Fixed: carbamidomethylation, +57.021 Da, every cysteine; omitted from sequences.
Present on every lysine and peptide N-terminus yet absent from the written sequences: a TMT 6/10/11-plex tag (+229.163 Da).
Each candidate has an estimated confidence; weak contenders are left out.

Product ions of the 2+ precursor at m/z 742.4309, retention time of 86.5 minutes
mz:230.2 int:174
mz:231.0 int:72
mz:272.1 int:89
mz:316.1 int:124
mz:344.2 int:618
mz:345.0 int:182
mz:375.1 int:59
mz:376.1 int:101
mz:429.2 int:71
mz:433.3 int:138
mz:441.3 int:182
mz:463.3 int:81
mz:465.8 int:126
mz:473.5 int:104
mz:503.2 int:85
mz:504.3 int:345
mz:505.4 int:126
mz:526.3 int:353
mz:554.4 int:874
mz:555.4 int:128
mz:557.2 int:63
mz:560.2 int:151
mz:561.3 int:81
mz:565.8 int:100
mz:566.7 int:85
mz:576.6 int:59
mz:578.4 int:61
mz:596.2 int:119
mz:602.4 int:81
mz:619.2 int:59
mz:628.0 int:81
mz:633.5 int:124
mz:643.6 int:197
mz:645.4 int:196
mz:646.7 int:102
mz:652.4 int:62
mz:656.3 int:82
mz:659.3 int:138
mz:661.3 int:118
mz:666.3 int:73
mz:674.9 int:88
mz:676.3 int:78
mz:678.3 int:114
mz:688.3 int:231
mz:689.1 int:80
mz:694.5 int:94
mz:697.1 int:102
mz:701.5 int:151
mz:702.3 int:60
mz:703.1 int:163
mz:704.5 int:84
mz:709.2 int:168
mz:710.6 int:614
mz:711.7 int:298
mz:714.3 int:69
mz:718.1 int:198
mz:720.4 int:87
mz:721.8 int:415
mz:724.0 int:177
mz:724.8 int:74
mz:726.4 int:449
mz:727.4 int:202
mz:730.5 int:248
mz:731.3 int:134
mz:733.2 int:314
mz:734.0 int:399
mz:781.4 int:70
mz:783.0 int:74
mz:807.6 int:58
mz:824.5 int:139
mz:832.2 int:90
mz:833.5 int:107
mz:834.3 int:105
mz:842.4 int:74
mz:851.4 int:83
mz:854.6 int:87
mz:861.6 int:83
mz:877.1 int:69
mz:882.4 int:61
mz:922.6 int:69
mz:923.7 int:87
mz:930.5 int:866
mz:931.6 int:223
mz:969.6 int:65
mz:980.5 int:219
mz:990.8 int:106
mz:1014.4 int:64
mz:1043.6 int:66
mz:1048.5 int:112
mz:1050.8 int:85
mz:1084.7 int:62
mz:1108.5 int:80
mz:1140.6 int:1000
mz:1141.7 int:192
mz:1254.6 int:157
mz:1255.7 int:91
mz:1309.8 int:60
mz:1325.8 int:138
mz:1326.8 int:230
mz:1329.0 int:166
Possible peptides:
- NPLPEAEAGK (prob. 99%)
Chemical formula: C60[13C]8H112N14[15N]2O20 | Error: +1.7 ppm | Matched intensity: 39% | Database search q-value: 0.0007
Peaks accounted for: 316.1 is a1; 344.2 is b1; 433.3 is y2; 441.3 is b2; 465.8 is y7++; 504.3 is y3; 505.4 is y3 iso1; 526.3 is a3; 554.4 is b3; 555.4 is b3 iso1; 633.5 is y4 or b4-H2O; 704.5 is y5; 733.2 is prec-H2O++; 833.5 is y6; 851.4 is b6; 930.5 is y7; 931.6 is y7 iso1; 980.5 is b7; 1043.6 is y8; 1108.5 is b9; 1140.6 is y9; 1141.7 is y9 iso1

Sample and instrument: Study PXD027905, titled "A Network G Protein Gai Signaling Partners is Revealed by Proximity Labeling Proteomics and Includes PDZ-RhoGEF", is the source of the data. The biological material was derived from Homo sapiens. Digestion protease: trypsin. Instrument: Orbitrap Fusion (fragmentation by CID). The fragment scans are low resolution (about ±0.5 m/z).